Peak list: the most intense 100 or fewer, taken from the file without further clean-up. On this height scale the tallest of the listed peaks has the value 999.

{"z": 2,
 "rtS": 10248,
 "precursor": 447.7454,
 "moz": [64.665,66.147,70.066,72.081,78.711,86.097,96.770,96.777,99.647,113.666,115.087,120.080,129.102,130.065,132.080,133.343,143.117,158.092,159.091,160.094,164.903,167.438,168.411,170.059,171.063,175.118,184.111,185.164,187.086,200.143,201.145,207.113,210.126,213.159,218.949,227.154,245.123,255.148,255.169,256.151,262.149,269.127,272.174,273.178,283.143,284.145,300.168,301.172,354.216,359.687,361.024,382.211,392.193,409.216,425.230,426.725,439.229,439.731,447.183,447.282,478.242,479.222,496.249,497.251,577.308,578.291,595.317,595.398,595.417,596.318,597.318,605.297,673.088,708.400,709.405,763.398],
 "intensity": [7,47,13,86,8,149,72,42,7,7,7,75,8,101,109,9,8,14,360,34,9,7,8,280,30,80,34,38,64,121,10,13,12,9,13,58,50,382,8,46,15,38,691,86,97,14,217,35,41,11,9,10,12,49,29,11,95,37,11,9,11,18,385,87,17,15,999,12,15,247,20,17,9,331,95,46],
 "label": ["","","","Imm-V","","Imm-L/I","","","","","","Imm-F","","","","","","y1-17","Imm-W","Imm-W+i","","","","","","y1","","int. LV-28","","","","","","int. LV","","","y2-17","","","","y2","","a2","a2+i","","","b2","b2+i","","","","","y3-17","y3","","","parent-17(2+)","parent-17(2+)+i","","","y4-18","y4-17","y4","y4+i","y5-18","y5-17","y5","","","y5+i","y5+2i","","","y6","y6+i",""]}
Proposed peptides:
1. WLVSFSR (0.99)
Cleavages seen: 6 of 6
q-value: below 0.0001
Precursor neutral mass: 893.476 Da
Order not fixed by the main ion series: none

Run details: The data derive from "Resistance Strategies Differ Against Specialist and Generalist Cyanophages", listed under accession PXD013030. Sample conditions: organism: Synechococcus; treatment: cyanophage infection. The digestion used trypsin. Instrument used: Q Exactive. Fragmentation used: HCD.